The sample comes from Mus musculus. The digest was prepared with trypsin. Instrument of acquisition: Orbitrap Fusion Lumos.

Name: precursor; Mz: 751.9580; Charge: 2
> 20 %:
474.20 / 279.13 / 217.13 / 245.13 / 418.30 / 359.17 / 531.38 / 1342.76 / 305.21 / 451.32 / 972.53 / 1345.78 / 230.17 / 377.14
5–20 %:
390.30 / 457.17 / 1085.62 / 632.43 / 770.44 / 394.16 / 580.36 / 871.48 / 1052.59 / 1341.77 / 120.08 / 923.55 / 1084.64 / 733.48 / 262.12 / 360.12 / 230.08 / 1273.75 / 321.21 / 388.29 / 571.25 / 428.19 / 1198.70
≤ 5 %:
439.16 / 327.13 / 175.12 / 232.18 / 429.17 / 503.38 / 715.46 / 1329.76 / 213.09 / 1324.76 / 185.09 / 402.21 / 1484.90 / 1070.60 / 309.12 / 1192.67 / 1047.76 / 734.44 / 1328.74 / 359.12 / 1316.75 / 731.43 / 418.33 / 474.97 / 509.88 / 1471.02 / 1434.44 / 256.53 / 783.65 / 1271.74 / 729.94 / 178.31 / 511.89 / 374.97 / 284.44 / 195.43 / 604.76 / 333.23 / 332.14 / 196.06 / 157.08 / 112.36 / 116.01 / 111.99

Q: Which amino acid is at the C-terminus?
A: Lysine (K)

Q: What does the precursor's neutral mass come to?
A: It is 1501.901 Da, since (m/z − 1.00728) × 2 gives that value.

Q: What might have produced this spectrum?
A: [+304.2071]-LITTW[+3.9949]EK[+304.2071]
ID confidence: 90%
Runners-up: none close

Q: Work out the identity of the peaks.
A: 418.30 (b1), 531.38 (b2), 305.21 (intact tag), 451.32 (y1), 972.53 (y5), 390.30 (a1), 1085.62 (y6), 632.43 (b3), 770.44 (y3), 580.36 (y2), 871.48 (y4), 1052.59 (b6), 923.55 (b5), 733.48 (b4), 503.38 (a2), 715.46 (b4-H2O)

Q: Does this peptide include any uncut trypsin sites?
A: Count: 0.

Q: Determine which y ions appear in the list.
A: y1, y2, y3, y4, y5 and y6.

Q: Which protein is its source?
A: Transmembrane protein 19 (Tmem19, Q91W52), residues 203 to 209.

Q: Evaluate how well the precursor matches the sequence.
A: The calculated m/z is 751.9573, so the error is +0.9 ppm.